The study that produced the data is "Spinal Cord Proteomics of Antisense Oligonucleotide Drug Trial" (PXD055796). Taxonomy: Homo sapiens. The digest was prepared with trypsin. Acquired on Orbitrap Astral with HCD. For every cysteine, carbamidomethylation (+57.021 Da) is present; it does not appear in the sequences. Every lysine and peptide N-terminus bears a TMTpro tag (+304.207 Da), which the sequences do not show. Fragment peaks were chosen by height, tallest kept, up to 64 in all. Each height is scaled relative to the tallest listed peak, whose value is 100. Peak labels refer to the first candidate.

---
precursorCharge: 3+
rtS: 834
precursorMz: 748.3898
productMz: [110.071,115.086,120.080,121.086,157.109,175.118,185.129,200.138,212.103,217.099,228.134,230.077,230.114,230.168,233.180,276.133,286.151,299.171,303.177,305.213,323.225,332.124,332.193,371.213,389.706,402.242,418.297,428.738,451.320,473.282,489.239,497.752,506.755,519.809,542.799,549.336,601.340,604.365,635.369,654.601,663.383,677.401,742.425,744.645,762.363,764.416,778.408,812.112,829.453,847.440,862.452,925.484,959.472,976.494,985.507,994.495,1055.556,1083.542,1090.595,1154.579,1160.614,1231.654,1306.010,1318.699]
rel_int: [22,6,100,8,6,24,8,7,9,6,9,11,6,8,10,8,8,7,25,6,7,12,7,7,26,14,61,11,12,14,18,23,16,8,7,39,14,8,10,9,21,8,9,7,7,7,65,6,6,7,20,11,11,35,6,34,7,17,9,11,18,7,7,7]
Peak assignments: 175.12 y1+, 303.18 y2+, 402.24 y3+, 473.28 y4+, 601.34 y5+, 862.45 y7+, 976.49 y8+, 1160.61 y10+, 1231.65 y11+, 418.30 b1+, 549.34 b2+, 663.38 b3+, 778.41 b4+, 925.48 b5+, 1083.54 b7+, 1154.58 b8+, 157.11 y1-H2O+, 286.15 y2-NH3+, 959.47 y8-NH3+, 994.50 b6-H2O+, 1055.56 a7+, 185.13 internal AL, 200.14 internal LN-CO, 212.10 internal SAA-H2O, 228.13 internal LN, 230.08 internal ND, 230.11 internal SAA, 276.13 internal FQ, 299.17 internal ALN, 120.08 imm F, 305.21 tag ion
Possible peptides:
1) LMNDFSAALNNFQAVQR: high, 99%
Modifications: only the fixed ones
Molecular formula: C92[13C]7H156N26[15N]2O29S
Calculated monoisotopic mass: 2242.1489 Da
Intensity explained: 66%
Bond coverage: 15 of 16
From protein: Syntaxin-12 (STX12, Q86Y82)
Protein positions: 106-122
Stretches of unproven order: N11-F12